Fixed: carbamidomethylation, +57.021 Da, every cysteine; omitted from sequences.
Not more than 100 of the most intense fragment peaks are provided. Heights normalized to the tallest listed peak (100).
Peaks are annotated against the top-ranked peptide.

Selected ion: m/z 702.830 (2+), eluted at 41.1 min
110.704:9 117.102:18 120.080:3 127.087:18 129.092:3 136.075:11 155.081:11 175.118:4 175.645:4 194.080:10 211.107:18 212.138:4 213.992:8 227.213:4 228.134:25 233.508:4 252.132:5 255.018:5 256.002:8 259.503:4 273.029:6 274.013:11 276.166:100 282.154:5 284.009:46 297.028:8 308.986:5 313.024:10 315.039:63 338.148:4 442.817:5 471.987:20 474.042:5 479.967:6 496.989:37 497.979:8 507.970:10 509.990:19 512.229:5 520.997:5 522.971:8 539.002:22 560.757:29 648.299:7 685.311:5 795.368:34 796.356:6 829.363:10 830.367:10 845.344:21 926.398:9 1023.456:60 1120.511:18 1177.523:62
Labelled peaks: 120.080 -> F immonium | 127.087 -> internal GP-CO | 155.081 -> internal GP | 175.118 -> y1 | 211.107 -> b2-NH3 | 228.134 -> b2 | 252.132 -> internal GPP | 276.166 -> y2 | 512.229 -> y8++ | 560.757 -> y9++ | 648.299 -> y5 | 795.368 -> y6 | 926.398 -> y7 | 1023.456 -> y8 | 1120.511 -> y9 | 1177.523 -> y10
Best hit: VQGPPMFQEDTR, high
Mods: none | Calculated mass: 1403.6503 Da | Matched intensity: 48% | From protein: Protein SSUH2 homolog (SSUH2, Q9Y2M2) | Taxon: Homo sapiens | Neutral mass: 1403.645 Da | Order not shown by the fragments: V1-Q2, Q8-D10

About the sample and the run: Source organism: Homo sapiens. Proteins were proteolysed with trypsin. For these spectra the fragmentation method was HCD.